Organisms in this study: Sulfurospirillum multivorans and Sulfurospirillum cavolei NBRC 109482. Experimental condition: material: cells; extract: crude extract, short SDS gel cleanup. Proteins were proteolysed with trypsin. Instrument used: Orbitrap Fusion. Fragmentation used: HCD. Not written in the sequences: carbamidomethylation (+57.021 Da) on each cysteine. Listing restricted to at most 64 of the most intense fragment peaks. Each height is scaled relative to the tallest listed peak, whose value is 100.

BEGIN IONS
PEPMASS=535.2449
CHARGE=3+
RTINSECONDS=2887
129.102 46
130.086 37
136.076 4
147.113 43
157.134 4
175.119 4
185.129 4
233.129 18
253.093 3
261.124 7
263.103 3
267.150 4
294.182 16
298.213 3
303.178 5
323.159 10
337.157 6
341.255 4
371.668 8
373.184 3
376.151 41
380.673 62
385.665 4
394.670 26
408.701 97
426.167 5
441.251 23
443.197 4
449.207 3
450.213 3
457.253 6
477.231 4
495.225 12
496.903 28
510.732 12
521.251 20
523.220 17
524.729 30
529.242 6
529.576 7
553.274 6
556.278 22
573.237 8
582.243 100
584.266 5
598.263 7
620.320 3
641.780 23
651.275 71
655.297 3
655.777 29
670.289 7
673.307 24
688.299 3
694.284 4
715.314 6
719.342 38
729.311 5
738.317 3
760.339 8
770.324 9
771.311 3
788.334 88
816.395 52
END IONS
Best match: DTRYDHPYDFFK - 99%
Modifications: none
Error: +1.6 ppm
Intensity explained: 78%
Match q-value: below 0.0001
Annotated peaks: b9++ at 582.243 | y6++ at 408.701 | b6+ at 788.334 | b5+ at 651.275 | y6+ at 816.395 | y1-H2O+ at 129.102 | y1+ at 147.113 | PYD internal at 376.151 | y5+ at 719.342 | y1-NH3+ at 130.086 | b8++ at 524.729 | b10++ at 655.777 | y11+++ at 496.903 | b6++ at 394.670 | y3+ at 441.251 | y4+ at 556.278 | PY-CO internal at 233.129 | PYDF internal at 523.220 | y2+ at 294.182 | b6-H2O+ at 770.324 | b9-H2O++ at 573.237 | a6+ at 760.339 | PY internal at 261.124 | parent-H2O+++ isotope at 529.576 | PYDFF internal at 670.289 | parent-H2O+++ at 529.242 | b11++ at 729.311 | YDF internal at 426.167 | b6-H2O++ at 385.665 | y7++ at 477.231 | immonium Y at 136.076 | b7++ at 443.197 | DF internal at 263.103 | b3+ at 373.184 | DH internal at 253.093 | b6-NH3+ at 771.311